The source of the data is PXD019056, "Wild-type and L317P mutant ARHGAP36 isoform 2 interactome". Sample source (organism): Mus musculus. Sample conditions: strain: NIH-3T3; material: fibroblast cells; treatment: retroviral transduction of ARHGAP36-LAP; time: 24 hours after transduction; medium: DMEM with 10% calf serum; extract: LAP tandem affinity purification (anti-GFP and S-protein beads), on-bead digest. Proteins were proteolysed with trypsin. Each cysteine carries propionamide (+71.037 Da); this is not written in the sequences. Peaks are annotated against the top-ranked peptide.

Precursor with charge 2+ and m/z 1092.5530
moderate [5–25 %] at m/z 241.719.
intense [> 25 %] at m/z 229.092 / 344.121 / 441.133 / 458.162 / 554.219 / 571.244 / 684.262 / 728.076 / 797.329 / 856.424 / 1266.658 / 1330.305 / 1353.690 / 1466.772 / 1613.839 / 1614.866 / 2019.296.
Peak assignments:
856.424 → y(8)
1266.658 → y(12)
1353.690 → y(13)
1466.772 → y(14)
1613.839 → y(15)
229.092 → b(2)
344.121 → b(3)
458.162 → b(4)
571.244 → b(5)
441.133 → b(4)-NH3
554.219 → b(5)-NH3
Suggested sequence: NNDNIFLSPLSISTAFAMTK (confidence 0.90)
PTMs: none
Elemental formula: C97H154N24O31S
Monoisotopic mass: 2183.0933 Da
Precursor error: -0.8 ppm
Matched intensity: 72%
Protein: Antithrombin-III (SERPINC1, P41361)
Protein positions: 105-124
Protein's organism: Bos taurus
Precursor neutral mass: 2183.091 Da
Cleavage: one end was not made by the enzyme